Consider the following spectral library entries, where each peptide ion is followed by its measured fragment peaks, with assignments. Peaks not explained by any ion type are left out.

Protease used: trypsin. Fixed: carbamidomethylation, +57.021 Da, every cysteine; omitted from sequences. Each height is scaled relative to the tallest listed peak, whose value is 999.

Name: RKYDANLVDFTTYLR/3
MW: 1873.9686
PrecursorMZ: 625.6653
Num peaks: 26
136.076 511 imm. Y
175.119 119 y1
186.088 29 internal AN
271.176 33 y2-NH3
288.203 42 y2
366.175 43 b6-NH3++
422.719 56 b7-NH3++
448.268 30 b3
451.266 69 y3
552.313 205 y4
563.292 119 b4
634.330 75 b5
653.361 298 y5
731.351 95 b6-NH3
748.373 236 b6
800.430 438 y6
833.461 140 a7
844.429 37 b7-NH3
861.457 154 b7
897.440 55 y7-H2O
915.456 999 y7
960.528 35 b8
996.514 35 y8-H2O
1014.525 288 y8
1075.548 48 b9
1127.601 29 y9
Match probability: 99%